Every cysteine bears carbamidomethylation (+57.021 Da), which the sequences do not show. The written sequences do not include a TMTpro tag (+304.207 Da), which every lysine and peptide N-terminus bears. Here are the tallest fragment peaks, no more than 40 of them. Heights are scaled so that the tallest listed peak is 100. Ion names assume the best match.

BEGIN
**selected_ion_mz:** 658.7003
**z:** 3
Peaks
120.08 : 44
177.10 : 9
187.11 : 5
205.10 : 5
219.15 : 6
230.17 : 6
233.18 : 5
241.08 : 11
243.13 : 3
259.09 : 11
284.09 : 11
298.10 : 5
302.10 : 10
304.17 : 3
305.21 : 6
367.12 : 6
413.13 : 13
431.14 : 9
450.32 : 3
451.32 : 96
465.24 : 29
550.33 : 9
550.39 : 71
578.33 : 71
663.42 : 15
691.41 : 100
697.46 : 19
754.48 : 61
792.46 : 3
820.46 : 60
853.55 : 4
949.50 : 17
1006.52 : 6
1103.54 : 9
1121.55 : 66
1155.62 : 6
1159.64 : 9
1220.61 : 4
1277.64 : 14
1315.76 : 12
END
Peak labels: y1+ 451.32; y2+ 550.39; y3+ 697.46; y4+ 754.48; y5+ 853.55; b1+ 465.24; b2+ 578.33; b3+ 691.41; b4+ 820.46; b5+ 949.50; b6+ 1006.52; b7+ 1121.55; b8+ 1220.61; b9+ 1277.64; b7-H2O+ 1103.54; a2+ 550.33; a3+ 663.42; a4+ 792.46; GF-CO internal 177.10; GF internal 205.10; EE-H2O internal 241.08; IE internal 243.13; EE internal 259.09; EGD-H2O internal 284.09; EGD internal 302.10; VGF internal 304.17; EEGD internal 431.14; Imm-F 120.08; tag ion 305.21
Proposed peptide: CLIEEGDVGFVK
Certainty: high
Modified residues: only the fixed ones; Formula: C76[13C]14H146N16[15N]4O26S; Monoisotopic mass: 1973.0789 Da; Mass error: +0.1 ppm; Explained intensity: 91%; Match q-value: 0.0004; Measured neutral mass: 1973.079 Da; Order taken from the database: none

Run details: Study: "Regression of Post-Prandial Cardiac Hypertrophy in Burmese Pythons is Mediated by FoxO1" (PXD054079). Sampled organism(s): Python bivittatus. Sample details: material: heart ventricle tissue; mixed: pooled feeding timepoints (TMT multiplex). The protein sample was treated with trypsin for digestion. Source instrument: Q Exactive HF-X. Fragment m/z values are singly charged equivalents where a charge could be assigned, and as recorded otherwise.